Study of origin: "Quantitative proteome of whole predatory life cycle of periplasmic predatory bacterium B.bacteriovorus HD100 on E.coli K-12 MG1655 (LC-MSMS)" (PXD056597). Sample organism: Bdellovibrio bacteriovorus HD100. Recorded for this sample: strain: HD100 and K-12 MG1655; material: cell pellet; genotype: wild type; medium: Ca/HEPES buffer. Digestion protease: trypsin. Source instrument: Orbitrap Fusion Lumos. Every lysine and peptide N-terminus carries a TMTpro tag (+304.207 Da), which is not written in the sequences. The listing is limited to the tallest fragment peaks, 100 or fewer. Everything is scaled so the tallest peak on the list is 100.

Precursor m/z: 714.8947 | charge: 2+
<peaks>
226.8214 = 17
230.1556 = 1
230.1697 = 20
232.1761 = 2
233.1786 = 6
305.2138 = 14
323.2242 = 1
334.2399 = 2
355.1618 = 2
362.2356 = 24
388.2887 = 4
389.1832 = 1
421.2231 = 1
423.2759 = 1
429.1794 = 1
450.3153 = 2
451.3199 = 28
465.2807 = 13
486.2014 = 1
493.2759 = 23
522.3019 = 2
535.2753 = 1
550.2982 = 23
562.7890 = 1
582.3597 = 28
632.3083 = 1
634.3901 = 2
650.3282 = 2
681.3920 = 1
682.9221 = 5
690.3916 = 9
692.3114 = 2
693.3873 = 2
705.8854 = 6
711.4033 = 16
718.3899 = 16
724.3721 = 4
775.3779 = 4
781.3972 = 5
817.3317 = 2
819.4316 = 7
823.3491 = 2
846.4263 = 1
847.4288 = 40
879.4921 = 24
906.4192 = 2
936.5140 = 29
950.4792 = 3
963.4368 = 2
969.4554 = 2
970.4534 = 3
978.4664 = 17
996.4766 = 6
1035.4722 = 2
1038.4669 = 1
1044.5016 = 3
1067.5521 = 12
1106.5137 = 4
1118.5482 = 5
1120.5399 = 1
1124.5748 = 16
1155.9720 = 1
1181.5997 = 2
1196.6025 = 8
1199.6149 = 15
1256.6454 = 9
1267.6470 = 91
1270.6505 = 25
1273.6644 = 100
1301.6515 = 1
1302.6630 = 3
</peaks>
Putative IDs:
1) GMGPAEMK	0.99
Modifications: only the fixed ones | Calculated mass: 1427.7762 Da | Explained intensity: 46% | Backbone bonds with an ion: 6 of 7 | Measured neutral mass: 1427.775 Da | Residues the ladder does not order: P4-A5
What each peak is: 305.2138 -> tag ion; 334.2399 -> a1; 355.1618 -> internal GPAE; 362.2356 -> b1; 429.1794 -> internal PAEM; 451.3199 -> y1; 465.2807 -> a2; 493.2759 -> b2; 522.3019 -> a3; 550.2982 -> b3; 582.3597 -> y2; 690.3916 -> a5; 693.3873 -> y3-H2O; 705.8854 -> precursor-H2O++; 711.4033 -> y3; 718.3899 -> b5; 819.4316 -> a6; 847.4288 -> b6; 879.4921 -> y5; 936.5140 -> y6; 950.4792 -> a7; 978.4664 -> b7; 1067.5521 -> y7